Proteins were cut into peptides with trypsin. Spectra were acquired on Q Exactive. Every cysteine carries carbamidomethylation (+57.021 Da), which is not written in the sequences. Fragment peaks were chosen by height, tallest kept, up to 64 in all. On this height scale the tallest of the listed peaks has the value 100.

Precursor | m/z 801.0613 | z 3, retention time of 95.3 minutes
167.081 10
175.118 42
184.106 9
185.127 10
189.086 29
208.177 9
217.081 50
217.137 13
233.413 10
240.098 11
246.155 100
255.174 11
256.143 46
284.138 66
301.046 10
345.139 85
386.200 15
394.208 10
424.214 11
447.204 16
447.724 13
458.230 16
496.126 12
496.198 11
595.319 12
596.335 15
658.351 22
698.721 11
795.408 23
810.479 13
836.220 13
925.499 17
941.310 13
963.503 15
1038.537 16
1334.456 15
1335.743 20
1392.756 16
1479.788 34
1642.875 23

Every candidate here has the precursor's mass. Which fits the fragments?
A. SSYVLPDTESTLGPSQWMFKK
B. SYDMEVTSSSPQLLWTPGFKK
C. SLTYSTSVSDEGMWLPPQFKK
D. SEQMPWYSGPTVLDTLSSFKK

Which one? D, SEQMPWYSGPTVLDTLSSFKK. b and y ion matches: 0 for A, 0 for B, 0 for C and 10 for D.

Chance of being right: 99%
Fragment matches:
m/z 246.155: y4-H2O 2+
m/z 345.139: b3
m/z 284.138: int(PW)
m/z 217.081: b2
m/z 256.143: int(PW-CO)
m/z 1479.788: y14
m/z 189.086: a2
m/z 1642.875: y15
m/z 1335.743: y12
m/z 925.499: y8
m/z 1392.756: y13
m/z 447.204: int(PWY)
m/z 963.503: y17 2+
m/z 596.335: y5
m/z 810.479: y7